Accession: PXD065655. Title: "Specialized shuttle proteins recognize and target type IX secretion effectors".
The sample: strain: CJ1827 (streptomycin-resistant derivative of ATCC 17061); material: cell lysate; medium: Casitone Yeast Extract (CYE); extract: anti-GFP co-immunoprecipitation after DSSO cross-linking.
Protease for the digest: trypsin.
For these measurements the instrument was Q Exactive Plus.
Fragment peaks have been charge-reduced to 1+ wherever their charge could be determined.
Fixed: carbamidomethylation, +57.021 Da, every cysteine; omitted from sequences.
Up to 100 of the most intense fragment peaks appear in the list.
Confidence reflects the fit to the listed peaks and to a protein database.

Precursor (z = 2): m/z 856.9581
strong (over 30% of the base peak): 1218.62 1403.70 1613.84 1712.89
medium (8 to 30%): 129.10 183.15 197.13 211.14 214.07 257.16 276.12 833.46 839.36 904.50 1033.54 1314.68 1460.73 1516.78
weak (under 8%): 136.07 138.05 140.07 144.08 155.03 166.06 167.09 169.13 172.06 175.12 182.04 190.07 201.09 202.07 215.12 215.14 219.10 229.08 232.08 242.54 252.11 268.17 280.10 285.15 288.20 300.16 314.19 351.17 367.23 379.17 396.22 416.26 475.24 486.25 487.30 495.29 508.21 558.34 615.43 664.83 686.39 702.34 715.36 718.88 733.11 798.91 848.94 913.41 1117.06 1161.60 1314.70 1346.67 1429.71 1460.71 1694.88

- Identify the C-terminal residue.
  R = arginine.

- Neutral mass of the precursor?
  Evaluating 2 × (m/z − 1.00728) gives 1711.902 Da.

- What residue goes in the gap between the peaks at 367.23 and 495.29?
  The distance between the peaks is 128.06, which fits the residue mass of glutamine (Q), 128.06.

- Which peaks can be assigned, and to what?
  169.13 a2
175.12 y1
183.15 internal PI-CO
197.13 b2
201.09 internal EA
211.14 internal PI
268.17 internal PIG
288.20 y2
367.23 b4
396.22 internal PIGQ
416.26 y3
487.30 y4
495.29 b5
558.34 y5
664.83 y12-H2O++
686.39 y6
798.91 y15-NH3++
833.46 y7
904.50 y8
1033.54 y9
1161.60 y10
1218.62 y11
1346.67 y12
1403.70 y13
1516.78 y14
1613.84 y15

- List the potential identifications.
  {"VPIGQGQEAFQAAQLR": "99%"}

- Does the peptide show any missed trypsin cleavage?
  It has none.

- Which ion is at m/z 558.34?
  The peak at m/z 558.34 comes from y5, that is, the last 5 residues (AAQLR), charge 1+.

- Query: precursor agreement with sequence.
  Calc. m/z 856.9576, error +0.6 ppm.

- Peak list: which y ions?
  y1, y2, y3, y4, y5, y6, y7, y8, y9, y10, y11, y12, y13, y14 and y15.